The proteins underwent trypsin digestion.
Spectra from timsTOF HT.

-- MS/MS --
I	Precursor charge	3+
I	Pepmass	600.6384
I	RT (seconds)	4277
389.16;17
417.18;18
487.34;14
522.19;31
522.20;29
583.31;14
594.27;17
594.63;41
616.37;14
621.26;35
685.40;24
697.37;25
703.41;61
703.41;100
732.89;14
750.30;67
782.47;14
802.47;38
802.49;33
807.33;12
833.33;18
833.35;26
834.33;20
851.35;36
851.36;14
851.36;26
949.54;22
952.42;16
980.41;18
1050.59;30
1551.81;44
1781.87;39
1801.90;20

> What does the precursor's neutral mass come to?
The m/z less the proton mass (1.00728), all multiplied by 3, is 1798.893 Da.

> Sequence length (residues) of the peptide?
Number of residues: 16.

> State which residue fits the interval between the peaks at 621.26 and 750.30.
Spacing 129.04 -> glutamate (E), residue mass 129.04.

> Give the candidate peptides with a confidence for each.
(-17.03)-QHSADVETFVSEAIKR 0.99

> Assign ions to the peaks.
389.16 = b4-H2O, 417.18 = b8-H2O^2, 487.34 = y4, 522.20 = b5, 594.63 = precursor-H2O^3, 616.37 = y5, 621.26 = b6, 685.40 = y6-H2O, 697.37 = y12^2, 703.41 = y6, 732.89 = y13^2, 750.30 = b7, 802.47 = y7, 834.33 = b8-NH3, 851.35 = b8, 949.54 = y8, 980.41 = b9-H2O, 1050.59 = y9, 1551.81 = y14

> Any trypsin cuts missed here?
The peptide has 1, after K15.